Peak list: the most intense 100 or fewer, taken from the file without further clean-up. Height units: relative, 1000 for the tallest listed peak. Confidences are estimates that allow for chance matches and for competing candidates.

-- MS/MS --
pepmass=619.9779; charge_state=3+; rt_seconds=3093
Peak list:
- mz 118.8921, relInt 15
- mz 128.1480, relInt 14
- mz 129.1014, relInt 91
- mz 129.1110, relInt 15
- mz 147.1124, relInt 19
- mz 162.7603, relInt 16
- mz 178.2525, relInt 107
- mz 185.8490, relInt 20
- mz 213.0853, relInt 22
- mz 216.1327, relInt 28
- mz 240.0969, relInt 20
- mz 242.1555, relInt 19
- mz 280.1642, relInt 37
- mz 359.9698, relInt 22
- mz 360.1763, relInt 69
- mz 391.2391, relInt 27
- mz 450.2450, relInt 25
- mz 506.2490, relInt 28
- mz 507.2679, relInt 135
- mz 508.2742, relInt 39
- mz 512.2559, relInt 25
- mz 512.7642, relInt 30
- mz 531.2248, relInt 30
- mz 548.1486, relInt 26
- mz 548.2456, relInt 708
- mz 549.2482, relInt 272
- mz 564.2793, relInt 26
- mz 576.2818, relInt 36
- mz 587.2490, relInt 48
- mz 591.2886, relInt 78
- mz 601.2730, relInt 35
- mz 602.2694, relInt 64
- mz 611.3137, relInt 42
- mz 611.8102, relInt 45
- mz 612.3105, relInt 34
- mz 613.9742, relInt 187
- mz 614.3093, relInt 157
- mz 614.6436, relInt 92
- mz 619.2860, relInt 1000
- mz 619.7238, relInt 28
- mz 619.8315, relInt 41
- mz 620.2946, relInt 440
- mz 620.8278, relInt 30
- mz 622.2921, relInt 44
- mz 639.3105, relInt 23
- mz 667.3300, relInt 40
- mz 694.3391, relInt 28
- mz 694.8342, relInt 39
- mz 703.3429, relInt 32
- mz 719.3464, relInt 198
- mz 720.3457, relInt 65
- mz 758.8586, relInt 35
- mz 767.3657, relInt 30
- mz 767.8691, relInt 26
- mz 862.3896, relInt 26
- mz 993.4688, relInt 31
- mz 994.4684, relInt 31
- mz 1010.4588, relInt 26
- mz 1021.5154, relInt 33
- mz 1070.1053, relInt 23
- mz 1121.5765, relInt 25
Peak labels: 507.2679 y5, 622.2921 y6, 719.3464 y7, 360.1763 y7^2+, 1021.5154 y10, 639.3105 y12^2+, 703.3429 y13^2+, 767.3657 y14^2+, 694.3391 y13-H2O^2+, 694.8342 y13-NH3^2+, 758.8586 y14-NH3^2+, 564.2793 b5-NH3, 993.4688 b9-H2O, 1121.5765 b10-H2O, 667.3300 b12-H2O^2+, 613.9742 parent-H2O^3+, 508.2742 y5 iso1, 614.3093 parent-H2O^3+ iso1, 614.6436 parent-H2O^3+ iso2, 720.3457 y7 iso1, 767.8691 y14^2+ iso1, 994.4684 b9-H2O iso1
Top hit: QPVQQQQSSKPN[Deamidated]FGAGR
How sure: 90%
Modifications: deamidation on N12
Elemental formula: C78H124N26O27
Calculated mass: 1856.9129 Da
Bonds covered: 7 of 16
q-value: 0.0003
Observed mass: 1856.912 Da
Order not fixed by the main ion series: Q1-V3, S8-K10, F13-R17

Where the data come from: The digestion used trypsin. Precursor fragmentation: HCD.